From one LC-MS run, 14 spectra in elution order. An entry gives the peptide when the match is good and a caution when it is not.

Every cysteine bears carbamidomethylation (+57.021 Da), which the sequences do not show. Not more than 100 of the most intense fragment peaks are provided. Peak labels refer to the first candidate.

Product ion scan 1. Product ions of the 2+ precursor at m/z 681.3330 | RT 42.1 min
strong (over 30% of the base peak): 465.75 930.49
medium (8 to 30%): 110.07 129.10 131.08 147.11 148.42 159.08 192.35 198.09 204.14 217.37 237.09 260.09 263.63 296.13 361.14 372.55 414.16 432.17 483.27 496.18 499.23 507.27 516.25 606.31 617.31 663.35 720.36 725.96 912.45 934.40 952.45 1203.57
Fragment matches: y1-H2O 129.10; a2 131.08; y1 147.11; b2 159.08; b3-H2O 198.09; y2 204.14; int SGD 260.09; int SGDT 361.14; b5-H2O 414.16; b5 432.17; y9(2+) 465.75; y10-H2O(2+) 507.27; y6 606.31; y7 720.36; y9 930.49
Leading candidate: ASGDTPINTETAGK (prob. 90%)
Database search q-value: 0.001
Neutral mass: 1360.651 Da
Cleavage: one end was not made by the enzyme
Order not fixed by the main ion series: A1-S2, G3-T5, P6-I7, T9-A12

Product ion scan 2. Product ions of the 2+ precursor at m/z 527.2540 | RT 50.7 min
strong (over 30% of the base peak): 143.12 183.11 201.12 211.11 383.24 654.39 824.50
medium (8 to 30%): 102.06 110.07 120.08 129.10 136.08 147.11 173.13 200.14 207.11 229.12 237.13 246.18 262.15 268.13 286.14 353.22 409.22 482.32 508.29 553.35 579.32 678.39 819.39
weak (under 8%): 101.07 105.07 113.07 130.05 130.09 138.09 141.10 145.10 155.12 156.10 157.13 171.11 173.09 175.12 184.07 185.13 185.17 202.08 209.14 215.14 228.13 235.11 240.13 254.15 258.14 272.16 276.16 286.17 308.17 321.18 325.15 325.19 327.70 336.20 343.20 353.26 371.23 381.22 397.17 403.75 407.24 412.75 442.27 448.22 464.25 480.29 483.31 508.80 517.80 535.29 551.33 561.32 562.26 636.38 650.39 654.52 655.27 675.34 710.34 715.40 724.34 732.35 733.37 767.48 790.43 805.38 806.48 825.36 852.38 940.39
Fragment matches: F immonium 120.08; y1 175.12; a2 207.11; b2 235.11; y2 262.15; y4 448.22; y5 562.26; y6 675.34; y7 732.35; y8 819.39
Leading candidate: SFSGLNADSR (prob. 80%)
Neutral mass: 1052.493 Da

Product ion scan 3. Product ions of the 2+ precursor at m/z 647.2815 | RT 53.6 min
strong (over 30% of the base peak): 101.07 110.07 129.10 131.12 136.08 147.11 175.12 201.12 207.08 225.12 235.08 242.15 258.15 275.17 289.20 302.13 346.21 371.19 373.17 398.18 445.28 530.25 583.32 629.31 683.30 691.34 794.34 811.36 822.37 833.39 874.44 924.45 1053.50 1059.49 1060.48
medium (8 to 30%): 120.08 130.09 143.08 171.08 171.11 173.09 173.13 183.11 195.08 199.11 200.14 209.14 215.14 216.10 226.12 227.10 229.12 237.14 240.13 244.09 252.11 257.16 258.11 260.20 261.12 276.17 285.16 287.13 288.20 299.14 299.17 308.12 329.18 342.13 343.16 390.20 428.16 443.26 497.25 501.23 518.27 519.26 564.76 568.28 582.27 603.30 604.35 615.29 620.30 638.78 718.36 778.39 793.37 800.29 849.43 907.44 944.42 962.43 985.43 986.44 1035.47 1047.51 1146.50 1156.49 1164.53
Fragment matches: y1-H2O 129.10; y1-NH3 130.09; y1 147.11; b2-CH4SO 171.08; a2 207.08; b2 235.08; y2 260.20; int PED 342.13; y4 518.27; y9(2+) 530.25; y10-H2O(2+) 564.76; y5-H2O 629.31; y6 718.36; y7 833.39; y8-H2O 944.42; y8 962.43; y9 1059.49
Leading candidate: M(ox)SPEDAEEELK (prob. 99%)
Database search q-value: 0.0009
Neutral mass: 1292.548 Da
Cleavage: one end was not made by the enzyme
Order not fixed by the main ion series: M1-S2, A6-E7

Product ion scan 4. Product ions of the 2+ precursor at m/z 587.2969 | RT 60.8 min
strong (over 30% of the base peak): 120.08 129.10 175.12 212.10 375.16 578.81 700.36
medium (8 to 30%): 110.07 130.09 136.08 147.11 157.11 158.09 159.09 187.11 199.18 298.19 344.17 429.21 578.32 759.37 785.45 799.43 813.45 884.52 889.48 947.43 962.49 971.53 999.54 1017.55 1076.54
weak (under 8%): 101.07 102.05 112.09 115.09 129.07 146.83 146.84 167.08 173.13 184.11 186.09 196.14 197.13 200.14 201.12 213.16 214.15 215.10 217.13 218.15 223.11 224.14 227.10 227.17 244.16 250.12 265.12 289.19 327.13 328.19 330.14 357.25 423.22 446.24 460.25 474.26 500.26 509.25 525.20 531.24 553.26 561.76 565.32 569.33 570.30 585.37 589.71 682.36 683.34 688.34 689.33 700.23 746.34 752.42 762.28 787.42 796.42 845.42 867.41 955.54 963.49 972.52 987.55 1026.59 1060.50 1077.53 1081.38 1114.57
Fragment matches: E immonium 102.05; R-NH3 immonium 112.09; Y immonium 136.08; y1-H2O 157.11; y1-NH3 158.09; y1 175.12; a2 184.11; b2 212.10; b3 375.16; y4 474.26; y6-H2O 682.36; y6-NH3 683.34; y6 700.36; y7 799.43; y8 962.49; y9 1076.54
Leading candidate: PNYVPEAVER (prob. 99%)
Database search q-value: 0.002
Neutral mass: 1172.579 Da
Cleavage: one end was not made by the enzyme
Order not fixed by the main ion series: P5-E6, A7-E9

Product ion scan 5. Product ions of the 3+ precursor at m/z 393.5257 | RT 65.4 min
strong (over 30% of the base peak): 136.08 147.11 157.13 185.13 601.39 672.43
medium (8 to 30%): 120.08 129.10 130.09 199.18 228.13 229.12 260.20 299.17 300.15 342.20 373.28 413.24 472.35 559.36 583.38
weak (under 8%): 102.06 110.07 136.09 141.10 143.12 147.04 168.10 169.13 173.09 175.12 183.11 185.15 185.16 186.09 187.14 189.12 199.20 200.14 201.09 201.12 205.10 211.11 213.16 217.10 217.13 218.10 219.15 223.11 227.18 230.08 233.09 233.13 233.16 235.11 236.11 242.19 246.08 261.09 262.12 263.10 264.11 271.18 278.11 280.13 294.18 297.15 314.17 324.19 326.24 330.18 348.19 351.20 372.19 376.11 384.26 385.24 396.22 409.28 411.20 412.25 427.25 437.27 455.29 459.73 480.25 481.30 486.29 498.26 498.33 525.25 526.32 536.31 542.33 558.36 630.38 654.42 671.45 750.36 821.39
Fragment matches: H immonium 110.07; F immonium 120.08; y1-H2O 129.10; y1-NH3 130.09; y1 147.11; a2 233.13; y2 294.18; a3 330.18; y3 351.20; parent-CH4SO(3+) 372.19; y7(2+) 411.20; y8(2+) 459.73; b5-CH4SO 480.25; y6 750.36; y7 821.39
Leading candidate: M(ox)LPADHFGFK (prob. 85%)
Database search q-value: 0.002
Neutral mass: 1177.555 Da
Cleavage: one end was not made by the enzyme
Order not fixed by the main ion series: M1-L2, D5-F7

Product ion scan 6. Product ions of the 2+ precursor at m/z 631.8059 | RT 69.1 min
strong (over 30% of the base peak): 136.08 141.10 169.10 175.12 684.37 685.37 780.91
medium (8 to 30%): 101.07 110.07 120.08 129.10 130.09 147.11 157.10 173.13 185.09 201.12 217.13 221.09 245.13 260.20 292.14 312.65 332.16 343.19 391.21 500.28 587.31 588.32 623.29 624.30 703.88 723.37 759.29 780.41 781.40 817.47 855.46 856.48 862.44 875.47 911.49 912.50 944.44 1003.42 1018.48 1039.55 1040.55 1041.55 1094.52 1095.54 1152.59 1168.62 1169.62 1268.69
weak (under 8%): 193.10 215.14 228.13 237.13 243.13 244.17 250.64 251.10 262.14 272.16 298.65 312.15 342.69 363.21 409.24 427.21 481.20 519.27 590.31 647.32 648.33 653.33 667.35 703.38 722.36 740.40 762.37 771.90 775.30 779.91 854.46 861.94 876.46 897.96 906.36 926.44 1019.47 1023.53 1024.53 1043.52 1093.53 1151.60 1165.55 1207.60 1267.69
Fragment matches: H immonium 110.07; F immonium 120.08; y1-H2O 129.10; y1-NH3 130.09; Y immonium 136.08; y1 147.11; a2 217.13; b2 245.13; y2 260.20; parent-NH3(2+) 623.29; y6-NH3 723.37; y6 740.40; b6 775.30; b8 1003.42; y8 1018.48; y9 1165.55
Leading candidate: PFYDHDIDIK (prob. 75%)
Neutral mass: 1261.597 Da

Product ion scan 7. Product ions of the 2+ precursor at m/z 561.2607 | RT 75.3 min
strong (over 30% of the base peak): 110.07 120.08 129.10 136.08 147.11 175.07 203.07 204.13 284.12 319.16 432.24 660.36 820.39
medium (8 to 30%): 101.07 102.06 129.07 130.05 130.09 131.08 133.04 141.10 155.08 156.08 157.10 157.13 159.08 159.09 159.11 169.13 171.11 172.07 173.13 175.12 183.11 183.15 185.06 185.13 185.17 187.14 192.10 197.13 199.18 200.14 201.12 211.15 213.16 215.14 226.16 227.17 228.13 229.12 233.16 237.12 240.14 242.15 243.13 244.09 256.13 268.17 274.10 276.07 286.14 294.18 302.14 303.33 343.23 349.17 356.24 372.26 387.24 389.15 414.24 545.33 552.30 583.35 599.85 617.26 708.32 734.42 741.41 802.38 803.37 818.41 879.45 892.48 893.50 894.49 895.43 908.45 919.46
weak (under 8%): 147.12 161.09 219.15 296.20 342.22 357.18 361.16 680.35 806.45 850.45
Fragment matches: y1-H2O 129.10; y1-NH3 130.09; C(cam) immonium 133.04; y1 147.11; a2 175.07; b2-H2O 185.06; b2 203.07; y2 204.13; b3-H2O 284.12; int LN(deam)G 286.14; b3 302.14; y3 319.16; int CDI 389.15; y4-H2O 414.24; y4 432.24; y5 545.33; y6 660.36; y7-H2O 802.38; b7 803.37; y7 820.39; y8 919.46
Leading candidate: DSVCDILN(deam)GK (prob. 99%)
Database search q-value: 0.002
Neutral mass: 1120.507 Da
Order not fixed by the main ion series: D1-S2

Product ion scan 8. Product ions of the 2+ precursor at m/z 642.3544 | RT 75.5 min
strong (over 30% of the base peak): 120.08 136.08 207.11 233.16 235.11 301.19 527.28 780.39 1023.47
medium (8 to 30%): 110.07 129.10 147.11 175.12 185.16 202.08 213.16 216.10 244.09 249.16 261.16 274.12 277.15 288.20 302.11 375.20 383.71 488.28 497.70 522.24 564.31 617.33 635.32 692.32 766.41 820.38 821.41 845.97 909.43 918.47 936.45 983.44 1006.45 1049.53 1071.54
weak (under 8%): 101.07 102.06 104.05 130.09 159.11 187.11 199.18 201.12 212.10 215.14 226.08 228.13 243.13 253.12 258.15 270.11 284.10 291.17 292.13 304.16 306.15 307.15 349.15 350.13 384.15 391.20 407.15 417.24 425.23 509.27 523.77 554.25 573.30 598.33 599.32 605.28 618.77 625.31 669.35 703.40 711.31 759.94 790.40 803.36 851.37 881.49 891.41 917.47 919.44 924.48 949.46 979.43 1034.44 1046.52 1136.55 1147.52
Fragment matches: E immonium 102.06; F immonium 120.08; y1-H2O 129.10; y1-NH3 130.09; y1 147.11; a2 185.16; b2 213.16; y2-H2O 258.15; y8(2+) 383.71; b4 417.24; y9-H2O(2+) 425.23; y5-H2O 509.27; y5 527.28; y6 598.33; y7 669.35; y8 766.41; y10 924.48; y11 1071.54
Leading candidate: LVFGTPAAPPGEK (prob. 95%)
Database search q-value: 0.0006
Neutral mass: 1282.694 Da
Cleavage: one end was not made by the enzyme
Order not fixed by the main ion series: L1-V2, P9-E12

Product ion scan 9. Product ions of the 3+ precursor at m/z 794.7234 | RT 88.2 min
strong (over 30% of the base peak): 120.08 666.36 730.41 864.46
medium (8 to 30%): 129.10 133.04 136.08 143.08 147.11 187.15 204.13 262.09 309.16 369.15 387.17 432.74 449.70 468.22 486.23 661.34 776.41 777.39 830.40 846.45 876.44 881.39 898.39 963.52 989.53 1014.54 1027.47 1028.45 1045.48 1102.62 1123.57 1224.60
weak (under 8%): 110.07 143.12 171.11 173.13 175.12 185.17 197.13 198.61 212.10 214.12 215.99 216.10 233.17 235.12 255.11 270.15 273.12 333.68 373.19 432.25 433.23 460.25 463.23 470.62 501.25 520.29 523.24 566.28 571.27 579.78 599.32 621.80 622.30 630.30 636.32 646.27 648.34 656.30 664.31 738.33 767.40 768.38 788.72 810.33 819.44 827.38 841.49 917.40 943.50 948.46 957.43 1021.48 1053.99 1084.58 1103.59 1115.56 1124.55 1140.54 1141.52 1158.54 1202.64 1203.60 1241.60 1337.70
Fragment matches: H immonium 110.07; F immonium 120.08; y1-H2O 129.10; C(cam) immonium 133.04; y1 147.11; int VP 197.13; y2 204.13; int PN 212.10; int NT 216.10; int PH 235.12; int TNG-H2O 255.11; int TC 262.09; int TNG 273.12; y6(2+) 333.68; int NTNG 387.17; y4 432.25; y8(2+) 432.74; int PHLD 463.23; y6-H2O 648.34; y6 666.36; y7 767.40; parent-H2O(3+) 788.72; b9-NH3 810.33; b9 827.38; y8-H2O 846.45; y8 864.46; b10-NH3 881.39; b10 898.39; y9 963.52; b11-H2O 1027.47; b11-NH3 1028.45; b11 1045.48; y10 1123.57; b12-H2O 1140.54; b12-NH3 1141.52; b12 1158.54; y11 1224.60; b13-H2O 1241.60; y12 1337.70
Leading candidate: AGPNTNGSQAFITCVPTPHLDGK (prob. 99%)
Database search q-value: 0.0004
Neutral mass: 2381.148 Da
Cleavage: one end was not made by the enzyme
Order not fixed by the main ion series: A1-Q9, P18-H19, L20-D21

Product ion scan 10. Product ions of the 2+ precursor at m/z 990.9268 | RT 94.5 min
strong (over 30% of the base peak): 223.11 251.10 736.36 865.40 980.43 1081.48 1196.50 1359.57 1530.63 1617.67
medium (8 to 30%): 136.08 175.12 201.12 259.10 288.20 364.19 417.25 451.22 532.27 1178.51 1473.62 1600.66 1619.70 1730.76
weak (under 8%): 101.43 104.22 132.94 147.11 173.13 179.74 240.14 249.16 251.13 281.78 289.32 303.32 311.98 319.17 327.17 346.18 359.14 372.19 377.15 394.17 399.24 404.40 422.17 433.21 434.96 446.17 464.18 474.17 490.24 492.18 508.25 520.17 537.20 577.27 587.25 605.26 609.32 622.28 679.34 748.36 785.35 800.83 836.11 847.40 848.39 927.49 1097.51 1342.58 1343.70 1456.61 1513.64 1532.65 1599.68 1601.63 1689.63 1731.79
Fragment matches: Y immonium 136.08; int IS-CO 173.13; y1 175.12; int IS 201.12; a2 223.11; b2 251.10; int SGN 259.10; y2 288.20; b3-H2O 346.18; b3 364.19; int ISGN 372.19; y3-H2O 399.24; y3 417.25; int SGNY 422.17; b4-H2O 433.21; b4 451.22; y4 532.27; b6-NH3 605.26; b6 622.28; y5 679.34; y6 736.36; b7 785.35; y14-NH3(2+) 800.83; y7-H2O 847.40; y7-NH3 848.39; y7 865.40; y8 980.43; y9 1081.48; y10 1196.50; y11 1359.57; y12 1473.62; y13 1530.63; y14 1617.67; y15 1730.76
Leading candidate: SYISGNYDTDEGFDELR (prob. 99%)
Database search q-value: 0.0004
Neutral mass: 1979.839 Da
Cleavage: one end was not made by the enzyme
Order not fixed by the main ion series: S1-Y2

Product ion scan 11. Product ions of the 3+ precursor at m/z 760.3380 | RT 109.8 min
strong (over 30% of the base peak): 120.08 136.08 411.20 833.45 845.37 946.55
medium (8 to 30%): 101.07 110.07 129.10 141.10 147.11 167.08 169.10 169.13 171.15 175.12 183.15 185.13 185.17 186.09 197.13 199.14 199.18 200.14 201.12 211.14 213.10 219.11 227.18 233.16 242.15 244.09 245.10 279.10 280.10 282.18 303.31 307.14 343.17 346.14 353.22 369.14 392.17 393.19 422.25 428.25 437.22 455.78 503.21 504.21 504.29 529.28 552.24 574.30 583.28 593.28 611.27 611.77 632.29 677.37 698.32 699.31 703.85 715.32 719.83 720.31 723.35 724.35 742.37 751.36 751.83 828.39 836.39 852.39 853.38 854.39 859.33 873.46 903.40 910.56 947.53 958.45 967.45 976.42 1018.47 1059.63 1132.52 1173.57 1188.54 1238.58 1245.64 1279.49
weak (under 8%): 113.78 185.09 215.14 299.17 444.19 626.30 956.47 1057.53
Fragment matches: a1 101.07; H immonium 110.07; F immonium 120.08; y2 213.10; int GEG 244.09; b3-NH3 369.14; y4-H2O 393.19; y4 411.20; y10(2+) 529.28; y6 583.28; y7 698.32; y8 845.37; y16(2+) 854.39; b8 859.33; y9 958.45; y10 1057.53
Leading candidate: QEQGEGETFDTVIFDTAPTGH (prob. 90%)
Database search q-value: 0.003
Neutral mass: 2277.992 Da
Cleavage: one end was not made by the enzyme
Order not fixed by the main ion series: Q1-E5, G6-T8, F9-T11, T16-A17, P18-T19, G20-H21

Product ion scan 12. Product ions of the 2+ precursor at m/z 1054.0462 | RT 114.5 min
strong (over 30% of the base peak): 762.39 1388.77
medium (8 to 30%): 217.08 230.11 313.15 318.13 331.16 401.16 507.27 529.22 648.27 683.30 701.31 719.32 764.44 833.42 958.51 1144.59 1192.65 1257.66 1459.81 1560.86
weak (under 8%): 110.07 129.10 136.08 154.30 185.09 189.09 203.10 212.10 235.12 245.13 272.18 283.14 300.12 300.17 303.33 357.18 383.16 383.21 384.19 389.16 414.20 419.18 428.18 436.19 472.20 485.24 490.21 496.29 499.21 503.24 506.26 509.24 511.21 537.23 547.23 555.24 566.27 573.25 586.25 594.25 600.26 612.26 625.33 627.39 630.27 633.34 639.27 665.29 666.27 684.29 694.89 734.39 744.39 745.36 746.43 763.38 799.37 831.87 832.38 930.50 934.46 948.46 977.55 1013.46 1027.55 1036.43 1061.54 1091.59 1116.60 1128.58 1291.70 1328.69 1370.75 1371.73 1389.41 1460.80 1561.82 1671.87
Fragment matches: H immonium 110.07; int TT-H2O 185.09; a2 189.09; int TT 203.10; int TQ-H2O 212.10; b2 217.08; int TQ 230.11; int HP 235.12; int WL-CO 272.18; b3-H2O 300.12; int WL 300.17; int TTQ-H2O 313.15; b3 318.13; int TTQ 331.16; int PVW 383.21; b4-H2O 401.16; b4 419.18; int PVWL 496.29; b5-H2O 529.22; b5 547.23; int PVTNNV 625.33; y5 627.39; b6-H2O 630.27; b6 648.27; y12(2+) 694.89; b7-H2O 701.31; b7 719.32; y6 764.44; y8 977.55; y9 1091.59; y10 1192.65; y11 1291.70; y12-H2O 1370.75; y12-NH3 1371.73; y12 1388.77; y13 1459.81; y14 1560.86; y15-NH3 1671.87
Leading candidate: TDTTQTAPVTNNVHPVWLL (prob. 99%)
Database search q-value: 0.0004
Neutral mass: 2106.078 Da
Cleavage: one end was not made by the enzyme
Order not fixed by the main ion series: T1-D2, N12-V13, P15-L19

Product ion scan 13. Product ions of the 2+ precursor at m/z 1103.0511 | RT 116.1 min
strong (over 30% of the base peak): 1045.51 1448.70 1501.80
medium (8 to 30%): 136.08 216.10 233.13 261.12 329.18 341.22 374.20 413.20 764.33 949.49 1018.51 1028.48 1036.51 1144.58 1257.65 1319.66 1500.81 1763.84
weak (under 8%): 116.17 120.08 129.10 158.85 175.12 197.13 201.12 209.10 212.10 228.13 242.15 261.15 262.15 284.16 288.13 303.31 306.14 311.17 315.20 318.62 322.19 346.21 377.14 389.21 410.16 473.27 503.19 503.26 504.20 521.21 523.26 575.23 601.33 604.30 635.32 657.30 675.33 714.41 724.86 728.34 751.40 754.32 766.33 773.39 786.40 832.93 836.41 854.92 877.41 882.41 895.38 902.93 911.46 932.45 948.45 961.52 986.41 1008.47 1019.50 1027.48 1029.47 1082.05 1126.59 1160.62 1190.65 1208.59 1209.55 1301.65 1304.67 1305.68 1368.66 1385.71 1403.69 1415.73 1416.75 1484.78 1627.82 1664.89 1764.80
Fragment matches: y1 175.12; b2 216.10; y2 262.15; b3-H2O 311.17; b3 329.18; y7 766.33; y16(2+) 882.41; y8 895.38; y9 1008.47; y11 1208.59; b15 1627.82; y16 1763.84
Leading candidate: SQLLPSLEESLIETSNSDSR (prob. 80%)
Neutral mass: 2204.088 Da

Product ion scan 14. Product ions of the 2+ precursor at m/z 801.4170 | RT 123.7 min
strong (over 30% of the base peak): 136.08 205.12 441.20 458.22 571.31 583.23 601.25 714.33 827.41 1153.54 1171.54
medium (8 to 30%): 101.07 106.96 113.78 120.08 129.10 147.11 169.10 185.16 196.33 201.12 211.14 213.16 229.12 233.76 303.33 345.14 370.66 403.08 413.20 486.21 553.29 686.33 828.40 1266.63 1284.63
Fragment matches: a1 101.07; y2 205.12; b3 345.14; b4-NH3 441.20; b4 458.22; b5-H2O 553.29; b5 571.31; int PESATD 601.25; b11-H2O 1153.54; b11 1171.54; b12-H2O 1266.63; b12 1284.63
Leading candidate: QTDLLPESATDIIVS (prob. 90%)
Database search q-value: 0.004
Neutral mass: 1600.819 Da
Cleavage: one end was not made by the enzyme
Order not fixed by the main ion series: Q1-D3, P6-D11, V14-S15

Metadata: Enzyme used for proteolysis: trypsin. Method used for fragmentation: HCD.